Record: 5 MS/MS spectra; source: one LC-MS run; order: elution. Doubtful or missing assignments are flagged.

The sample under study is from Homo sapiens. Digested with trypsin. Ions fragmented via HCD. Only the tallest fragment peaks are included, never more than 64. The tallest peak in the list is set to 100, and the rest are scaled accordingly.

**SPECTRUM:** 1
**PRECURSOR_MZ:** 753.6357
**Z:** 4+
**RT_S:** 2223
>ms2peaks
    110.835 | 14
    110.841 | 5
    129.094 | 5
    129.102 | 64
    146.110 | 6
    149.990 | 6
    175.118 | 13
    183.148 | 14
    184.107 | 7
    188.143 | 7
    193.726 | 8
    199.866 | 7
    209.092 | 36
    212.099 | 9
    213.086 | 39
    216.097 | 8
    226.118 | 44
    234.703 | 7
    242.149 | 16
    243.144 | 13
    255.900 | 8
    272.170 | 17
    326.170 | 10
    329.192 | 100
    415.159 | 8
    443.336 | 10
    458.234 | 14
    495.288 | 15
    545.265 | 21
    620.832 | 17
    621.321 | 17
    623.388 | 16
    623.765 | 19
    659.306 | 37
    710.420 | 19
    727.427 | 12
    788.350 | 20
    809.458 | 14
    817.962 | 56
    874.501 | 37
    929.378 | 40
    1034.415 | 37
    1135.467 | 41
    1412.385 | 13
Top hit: NKKPIGQVKPDLTSQIQTSC[+57.0215]ENSEGPR
How sure: probable
Error: -0.2 ppm
Backbone bonds with an ion: 11 of 26
Neutral mass: 3010.514 Da
Ions assigned: y1 (175.118), y2 (272.170), y3 (329.192), y4 (458.234), y5 (545.265), y6 (659.306), y7 (788.350), b2 (243.144), b13(2+) (710.420), b15(2+) (817.962), b16(2+) (874.501), b2-NH3 (226.118), internal PD (213.086), internal SQ (216.097), internal QI (242.149), internal PDL (326.170), internal PIGQV (495.288), internal PIGQVK (623.388)

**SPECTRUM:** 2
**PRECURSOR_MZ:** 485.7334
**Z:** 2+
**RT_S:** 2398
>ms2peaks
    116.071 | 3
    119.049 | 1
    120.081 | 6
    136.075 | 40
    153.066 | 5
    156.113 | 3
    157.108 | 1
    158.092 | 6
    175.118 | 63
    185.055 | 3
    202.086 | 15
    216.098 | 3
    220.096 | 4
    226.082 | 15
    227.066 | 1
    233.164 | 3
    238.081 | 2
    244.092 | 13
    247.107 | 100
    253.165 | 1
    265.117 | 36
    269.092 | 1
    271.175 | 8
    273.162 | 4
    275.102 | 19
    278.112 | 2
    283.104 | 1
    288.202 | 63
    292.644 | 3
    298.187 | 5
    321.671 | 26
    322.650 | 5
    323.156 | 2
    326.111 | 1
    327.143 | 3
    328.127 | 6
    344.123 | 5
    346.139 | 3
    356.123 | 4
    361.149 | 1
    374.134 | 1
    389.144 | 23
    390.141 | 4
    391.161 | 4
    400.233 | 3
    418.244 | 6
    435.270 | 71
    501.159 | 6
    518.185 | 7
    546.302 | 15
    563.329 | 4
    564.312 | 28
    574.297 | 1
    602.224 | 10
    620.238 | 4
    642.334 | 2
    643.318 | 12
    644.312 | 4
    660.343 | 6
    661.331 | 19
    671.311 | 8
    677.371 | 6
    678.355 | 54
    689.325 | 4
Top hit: EYNQ[+0.9840]FLR
How sure: confident
Error: -3.4 ppm
Backbone bonds with an ion: 5 of 6
Neutral mass: 969.452 Da
Ions assigned: y1 (175.118), y2 (288.202), y3 (435.270), y4 (564.312), y5 (678.355), y1-H2O (157.108), y1-NH3 (158.092), y2-NH3 (271.175), y3-NH3 (418.244), y4-H2O (546.302), y5-NH3 (661.331), b2-H2O (275.102), b3-H2O (389.144), b4-H2O (518.185), a2 (265.117), internal NQ[+0.9840]-CO (216.098), internal NQ[+0.9840] (244.092), internal YN (278.112), internal NQ[+0.9840]F (391.161), imm. F (120.081), imm. Y (136.075)

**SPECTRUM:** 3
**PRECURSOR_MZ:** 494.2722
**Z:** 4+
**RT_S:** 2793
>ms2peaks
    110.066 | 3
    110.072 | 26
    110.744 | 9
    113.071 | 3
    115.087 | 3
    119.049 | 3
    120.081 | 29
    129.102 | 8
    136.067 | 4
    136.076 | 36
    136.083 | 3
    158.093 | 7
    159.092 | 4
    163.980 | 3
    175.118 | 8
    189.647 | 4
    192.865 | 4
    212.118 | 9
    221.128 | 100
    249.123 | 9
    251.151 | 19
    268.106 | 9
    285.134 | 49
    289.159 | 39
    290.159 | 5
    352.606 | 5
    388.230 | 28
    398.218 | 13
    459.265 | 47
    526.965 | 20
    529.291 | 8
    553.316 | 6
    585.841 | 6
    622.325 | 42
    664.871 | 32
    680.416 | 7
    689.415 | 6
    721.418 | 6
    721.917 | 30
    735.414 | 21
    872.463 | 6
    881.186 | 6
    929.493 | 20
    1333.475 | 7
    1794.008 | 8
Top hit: TFFHLSALKGHLYAVGGR
How sure: confident
Error: -2.0 ppm
Backbone bonds with an ion: 14 of 17
Neutral mass: 1973.060 Da
Ions assigned: y1 (175.118), y3 (289.159), y4 (388.230), y5 (459.265), y6 (622.325), y7 (735.414), y8 (872.463), y9 (929.493), y10(2+) (529.291), y11(2+) (585.841), y13(2+) (664.871), y14(2+) (721.418), y15(3+) (526.965), b2 (249.123), y1-NH3 (158.093), a2 (221.128), internal HL (251.151), internal FH (285.134), internal FHL (398.218), imm. H (110.072), imm. F (120.081), imm. Y (136.076)

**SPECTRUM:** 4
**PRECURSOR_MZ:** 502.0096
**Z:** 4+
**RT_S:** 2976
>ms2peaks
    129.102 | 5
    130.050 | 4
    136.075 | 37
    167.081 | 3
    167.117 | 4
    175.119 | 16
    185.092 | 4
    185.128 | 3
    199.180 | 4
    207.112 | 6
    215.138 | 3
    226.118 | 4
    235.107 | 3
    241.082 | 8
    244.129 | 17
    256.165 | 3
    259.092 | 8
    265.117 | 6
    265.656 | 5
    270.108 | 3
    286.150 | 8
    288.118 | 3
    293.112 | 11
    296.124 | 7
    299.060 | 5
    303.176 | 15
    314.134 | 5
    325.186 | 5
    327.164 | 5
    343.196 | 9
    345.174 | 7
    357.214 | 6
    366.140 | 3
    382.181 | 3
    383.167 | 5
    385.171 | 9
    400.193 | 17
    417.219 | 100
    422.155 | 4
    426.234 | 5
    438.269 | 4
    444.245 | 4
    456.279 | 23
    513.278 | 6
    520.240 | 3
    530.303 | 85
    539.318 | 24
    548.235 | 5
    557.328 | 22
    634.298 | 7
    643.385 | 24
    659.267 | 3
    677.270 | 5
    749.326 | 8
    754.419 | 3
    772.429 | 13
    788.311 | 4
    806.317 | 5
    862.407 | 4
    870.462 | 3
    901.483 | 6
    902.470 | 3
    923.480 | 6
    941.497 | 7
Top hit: KDVLTPSEAYEELLNQR
How sure: confident
Error: -3.5 ppm
Backbone bonds with an ion: 12 of 16
Neutral mass: 2004.009 Da
Ions assigned: y1 (175.119), y2 (303.176), y3 (417.219), y4 (530.303), y4(2+) (265.656), y5 (643.385), y6 (772.429), b2 (244.129), b3 (343.196), b4 (456.279), b5 (557.328), b8 (870.462), b9 (941.497), y2-NH3 (286.150), y3-NH3 (400.193), y4-NH3 (513.278), y6-H2O (754.419), b2-H2O (226.118), b3-H2O (325.186), b4-H2O (438.269), b5-H2O (539.318), b9-H2O (923.480), internal PS-H2O (167.081), internal PS (185.092), internal AY-CO (207.112), internal LT (215.138), internal AY (235.107), internal EE-H2O (241.082), internal EE (259.092), internal YE-CO (265.117), internal SEA-H2O (270.108), internal SEA (288.118), internal YE (293.112), internal PSE-H2O (296.124), internal PSE (314.134), internal PSEA (385.171), internal YEE (422.155), internal PSEAY (548.235), imm. Y (136.075)

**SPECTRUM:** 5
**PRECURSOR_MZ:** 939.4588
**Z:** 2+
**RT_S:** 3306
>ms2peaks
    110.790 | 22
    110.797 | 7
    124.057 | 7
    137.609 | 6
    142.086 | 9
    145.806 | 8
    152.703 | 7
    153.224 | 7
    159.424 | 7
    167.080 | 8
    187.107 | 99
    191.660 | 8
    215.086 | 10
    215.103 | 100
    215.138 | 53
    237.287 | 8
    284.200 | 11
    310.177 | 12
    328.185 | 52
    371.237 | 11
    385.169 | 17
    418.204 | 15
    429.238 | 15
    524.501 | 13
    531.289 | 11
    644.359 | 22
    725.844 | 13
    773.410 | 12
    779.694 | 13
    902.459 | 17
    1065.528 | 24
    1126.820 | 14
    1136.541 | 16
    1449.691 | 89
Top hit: DVLTPSEAYEELLNQ[+0.9840]R
How sure: likely
Other candidates: DVLTPSEAYEELLN[+0.9840]QR [unlikely]
Neutral mass: 1876.903 Da
Ions assigned for the leading candidate: y3 (418.204), y4 (531.289), y6 (773.410), y7 (902.459), y8 (1065.528), y9 (1136.541), y12 (1449.691), b2 (215.103), b3 (328.185), b4 (429.238), b3-H2O (310.177), a2 (187.107), internal LT (215.138), internal PSEA (385.169)